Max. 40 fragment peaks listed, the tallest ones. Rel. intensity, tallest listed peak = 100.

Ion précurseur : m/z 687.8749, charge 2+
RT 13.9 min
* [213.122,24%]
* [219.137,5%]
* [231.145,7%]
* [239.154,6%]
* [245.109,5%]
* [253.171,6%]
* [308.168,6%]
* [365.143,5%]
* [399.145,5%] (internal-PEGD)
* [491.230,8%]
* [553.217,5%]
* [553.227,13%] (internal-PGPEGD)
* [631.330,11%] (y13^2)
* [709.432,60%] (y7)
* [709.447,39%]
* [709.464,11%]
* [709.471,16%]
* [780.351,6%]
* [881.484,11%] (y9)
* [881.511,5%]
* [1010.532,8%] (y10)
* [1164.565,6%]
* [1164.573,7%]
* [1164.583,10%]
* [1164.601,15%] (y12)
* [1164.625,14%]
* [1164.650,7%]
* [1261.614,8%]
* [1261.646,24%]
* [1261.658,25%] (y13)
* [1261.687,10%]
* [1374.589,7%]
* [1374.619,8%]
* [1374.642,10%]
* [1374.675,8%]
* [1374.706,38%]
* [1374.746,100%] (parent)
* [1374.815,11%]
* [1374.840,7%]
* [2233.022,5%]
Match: IPGPEGDPARPVAV
P(correct): 0.90
Next best: -
Modified residues: none; Mass error: +3.6 ppm; Cleavages seen: 5 of 13; Species: Homo sapiens; Measured neutral mass: 1373.735 Da; Order not shown by the fragments: G3-P4, G6-D7, P8-V14

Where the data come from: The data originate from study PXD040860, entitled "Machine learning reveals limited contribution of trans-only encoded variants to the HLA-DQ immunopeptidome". This one is from Homo sapiens. Sample details: run type: fraction series; strain: IHW09072; material: HLA-homozygous B lymphoblastoid cells; medium: RPMI with 15% fetal bovine serum and sodium pyruvate; extract: HLA-DQ-bound peptides (SPVL3 antibody affinity eluate); fraction: RP-HPLC fraction 19. The experiment did not involve protease digestion of the sample. Instrument = TripleTOF 5600.